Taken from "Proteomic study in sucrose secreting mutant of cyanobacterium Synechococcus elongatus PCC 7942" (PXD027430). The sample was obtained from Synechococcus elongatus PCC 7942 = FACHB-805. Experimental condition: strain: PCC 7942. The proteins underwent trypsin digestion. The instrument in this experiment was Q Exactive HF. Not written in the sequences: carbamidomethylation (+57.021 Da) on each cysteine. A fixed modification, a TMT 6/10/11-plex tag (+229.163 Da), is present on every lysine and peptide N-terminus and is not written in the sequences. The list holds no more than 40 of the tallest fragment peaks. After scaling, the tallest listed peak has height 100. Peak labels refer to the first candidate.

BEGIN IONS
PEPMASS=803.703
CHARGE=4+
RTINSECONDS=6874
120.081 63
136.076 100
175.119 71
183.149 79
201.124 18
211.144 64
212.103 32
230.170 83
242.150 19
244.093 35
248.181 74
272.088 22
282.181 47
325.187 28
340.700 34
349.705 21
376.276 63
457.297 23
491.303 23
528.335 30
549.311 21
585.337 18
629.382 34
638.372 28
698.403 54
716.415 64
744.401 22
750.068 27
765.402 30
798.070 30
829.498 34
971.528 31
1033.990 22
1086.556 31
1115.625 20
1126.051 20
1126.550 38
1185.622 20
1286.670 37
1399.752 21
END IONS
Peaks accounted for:
ion	m/z
Imm-F	120.08
y1	175.12
cleaved tag	230.17
internal VAA	242.15
internal PIA	282.18
b3	457.30
b4	528.34
internal PIAFGV	585.34
b5	629.38
b6-18	698.40
b6	716.42
y6	744.40
b7	829.50
y8	971.53
y9	1086.56
b10	1115.63
y10	1185.62
y11	1286.67
y12	1399.75
Candidate: GVAATSLQTGIPIAFGVLTVDNLQQALER (highly likely)
Molecular formula: C140[13C]4H240N37[15N]O44 | Calculated mass: 3210.7815 Da | Intensity explained: 47% | Cleavages seen: 13 of 28 | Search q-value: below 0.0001 | Protein: 6,7-dimethyl-8-ribityllumazine synthase (ribH, Q31KZ5) | Residues: 104-132 | Taxon: Synechococcus elongatus | Precursor neutral mass: 3210.783 Da